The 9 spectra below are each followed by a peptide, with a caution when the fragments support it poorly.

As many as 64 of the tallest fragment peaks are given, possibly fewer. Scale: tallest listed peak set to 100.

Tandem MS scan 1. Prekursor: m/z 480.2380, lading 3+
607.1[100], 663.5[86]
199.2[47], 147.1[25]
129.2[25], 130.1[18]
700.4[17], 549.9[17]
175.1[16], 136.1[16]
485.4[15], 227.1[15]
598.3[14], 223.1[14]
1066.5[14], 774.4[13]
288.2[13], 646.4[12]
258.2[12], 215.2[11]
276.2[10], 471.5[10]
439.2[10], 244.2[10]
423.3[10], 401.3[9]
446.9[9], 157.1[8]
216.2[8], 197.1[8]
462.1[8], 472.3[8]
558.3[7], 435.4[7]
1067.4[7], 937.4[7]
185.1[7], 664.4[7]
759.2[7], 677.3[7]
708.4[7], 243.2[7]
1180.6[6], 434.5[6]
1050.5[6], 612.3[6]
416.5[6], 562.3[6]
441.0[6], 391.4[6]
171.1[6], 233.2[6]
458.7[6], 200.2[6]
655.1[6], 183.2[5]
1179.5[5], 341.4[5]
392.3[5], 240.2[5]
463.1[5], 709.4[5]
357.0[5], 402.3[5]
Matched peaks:
- 147.1: y1 +K
- 276.2: y2 +E
- 423.3: y3 +F
- 937.4: y8
- 1180.6: y10 +DK
- 129.2: y1-H2O
- 258.2: y2-H2O
- 357.0: b4-NH3
Leading candidate: GSNDKC[Carbamidomethyl]ILGAFEK
Reliability: 0.99

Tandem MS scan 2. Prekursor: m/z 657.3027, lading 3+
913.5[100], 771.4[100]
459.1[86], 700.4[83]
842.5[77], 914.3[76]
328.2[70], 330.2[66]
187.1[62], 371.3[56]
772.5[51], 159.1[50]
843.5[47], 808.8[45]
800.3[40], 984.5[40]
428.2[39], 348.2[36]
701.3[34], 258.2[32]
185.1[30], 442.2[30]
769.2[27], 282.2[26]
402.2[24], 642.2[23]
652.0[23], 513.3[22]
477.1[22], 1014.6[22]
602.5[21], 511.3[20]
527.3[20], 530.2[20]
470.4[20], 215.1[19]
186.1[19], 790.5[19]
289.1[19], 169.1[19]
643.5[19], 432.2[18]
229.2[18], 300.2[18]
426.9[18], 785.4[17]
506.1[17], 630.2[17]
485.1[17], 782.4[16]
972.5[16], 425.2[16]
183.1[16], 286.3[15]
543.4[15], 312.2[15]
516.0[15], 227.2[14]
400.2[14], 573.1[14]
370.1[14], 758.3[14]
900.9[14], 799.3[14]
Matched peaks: nothing assigned
Leading candidate: unidentified

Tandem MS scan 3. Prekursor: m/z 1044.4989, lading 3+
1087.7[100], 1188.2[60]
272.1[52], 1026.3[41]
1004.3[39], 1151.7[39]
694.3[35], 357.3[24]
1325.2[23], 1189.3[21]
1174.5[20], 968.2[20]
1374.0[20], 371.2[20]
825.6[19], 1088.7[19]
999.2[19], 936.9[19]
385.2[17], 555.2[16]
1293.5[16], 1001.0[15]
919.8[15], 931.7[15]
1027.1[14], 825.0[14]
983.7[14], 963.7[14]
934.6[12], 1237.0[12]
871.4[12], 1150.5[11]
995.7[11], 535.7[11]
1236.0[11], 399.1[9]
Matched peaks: nothing assigned
Leading candidate: unidentified

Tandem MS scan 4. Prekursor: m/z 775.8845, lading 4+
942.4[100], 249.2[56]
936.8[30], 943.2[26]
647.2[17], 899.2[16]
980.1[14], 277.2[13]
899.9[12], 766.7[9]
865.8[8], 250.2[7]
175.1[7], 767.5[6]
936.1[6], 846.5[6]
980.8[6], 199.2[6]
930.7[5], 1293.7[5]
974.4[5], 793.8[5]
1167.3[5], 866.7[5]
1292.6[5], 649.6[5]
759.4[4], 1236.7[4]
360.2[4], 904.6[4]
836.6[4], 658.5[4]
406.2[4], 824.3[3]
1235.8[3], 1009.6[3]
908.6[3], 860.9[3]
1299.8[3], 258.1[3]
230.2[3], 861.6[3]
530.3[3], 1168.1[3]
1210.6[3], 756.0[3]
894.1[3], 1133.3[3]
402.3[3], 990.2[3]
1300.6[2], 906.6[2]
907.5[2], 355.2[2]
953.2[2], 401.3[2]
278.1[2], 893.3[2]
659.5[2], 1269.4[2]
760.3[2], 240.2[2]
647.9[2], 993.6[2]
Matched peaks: nothing assigned
Leading candidate: no confident match

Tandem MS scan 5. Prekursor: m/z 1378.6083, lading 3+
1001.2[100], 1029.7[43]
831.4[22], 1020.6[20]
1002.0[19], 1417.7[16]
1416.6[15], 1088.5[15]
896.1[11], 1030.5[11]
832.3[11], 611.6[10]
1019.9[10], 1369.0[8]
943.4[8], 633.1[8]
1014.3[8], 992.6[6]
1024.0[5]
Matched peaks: nothing assigned
Leading candidate: unidentified

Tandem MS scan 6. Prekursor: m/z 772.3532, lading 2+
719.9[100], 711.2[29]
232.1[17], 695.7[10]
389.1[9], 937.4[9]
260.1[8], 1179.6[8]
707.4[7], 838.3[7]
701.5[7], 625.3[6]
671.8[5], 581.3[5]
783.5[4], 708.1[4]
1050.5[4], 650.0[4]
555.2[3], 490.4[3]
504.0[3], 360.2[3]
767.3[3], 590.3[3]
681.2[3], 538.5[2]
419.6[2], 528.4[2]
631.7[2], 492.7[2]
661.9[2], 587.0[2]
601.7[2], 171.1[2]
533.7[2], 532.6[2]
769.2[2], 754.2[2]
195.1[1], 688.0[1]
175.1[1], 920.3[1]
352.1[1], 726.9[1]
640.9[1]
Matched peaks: nothing assigned
Leading candidate: none found

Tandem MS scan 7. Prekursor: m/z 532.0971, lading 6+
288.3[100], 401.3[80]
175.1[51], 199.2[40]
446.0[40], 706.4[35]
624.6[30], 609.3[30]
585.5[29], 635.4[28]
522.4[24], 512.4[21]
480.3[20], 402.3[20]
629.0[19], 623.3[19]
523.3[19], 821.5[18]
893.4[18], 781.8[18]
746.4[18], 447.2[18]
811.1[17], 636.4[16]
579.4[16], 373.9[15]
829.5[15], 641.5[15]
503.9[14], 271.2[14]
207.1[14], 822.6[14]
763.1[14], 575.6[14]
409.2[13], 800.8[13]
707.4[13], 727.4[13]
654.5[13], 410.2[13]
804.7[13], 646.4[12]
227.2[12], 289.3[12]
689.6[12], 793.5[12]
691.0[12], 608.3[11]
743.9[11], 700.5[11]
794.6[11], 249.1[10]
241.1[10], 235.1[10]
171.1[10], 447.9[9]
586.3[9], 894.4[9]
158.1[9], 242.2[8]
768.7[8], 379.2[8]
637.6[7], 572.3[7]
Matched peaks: nothing assigned
Leading candidate: unassigned

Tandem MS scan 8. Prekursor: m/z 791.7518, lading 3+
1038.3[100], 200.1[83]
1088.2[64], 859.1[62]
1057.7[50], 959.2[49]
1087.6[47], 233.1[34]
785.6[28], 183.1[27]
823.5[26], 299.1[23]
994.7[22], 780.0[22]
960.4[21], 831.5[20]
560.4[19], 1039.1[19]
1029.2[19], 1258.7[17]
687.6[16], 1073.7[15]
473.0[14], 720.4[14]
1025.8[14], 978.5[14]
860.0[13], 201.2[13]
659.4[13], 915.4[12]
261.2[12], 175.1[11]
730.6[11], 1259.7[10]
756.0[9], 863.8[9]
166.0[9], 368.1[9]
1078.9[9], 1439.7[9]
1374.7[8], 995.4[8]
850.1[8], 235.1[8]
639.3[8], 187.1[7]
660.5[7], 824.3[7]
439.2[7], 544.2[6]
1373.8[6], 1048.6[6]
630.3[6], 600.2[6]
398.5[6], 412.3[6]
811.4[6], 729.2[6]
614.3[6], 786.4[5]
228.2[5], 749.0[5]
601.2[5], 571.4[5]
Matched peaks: nothing assigned
Leading candidate: unidentified

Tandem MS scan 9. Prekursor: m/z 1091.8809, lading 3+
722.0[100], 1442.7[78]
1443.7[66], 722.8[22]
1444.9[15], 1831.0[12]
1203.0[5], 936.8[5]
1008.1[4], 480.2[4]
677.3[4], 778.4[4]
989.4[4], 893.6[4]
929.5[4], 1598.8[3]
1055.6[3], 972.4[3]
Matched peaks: nothing assigned
Leading candidate: not identified

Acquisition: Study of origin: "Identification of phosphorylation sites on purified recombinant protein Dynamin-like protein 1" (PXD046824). The sample was taken from Homo sapiens. Instrument used: Orbitrap Fusion. Low-resolution MS/MS; allow 0.5 m/z on fragment masses.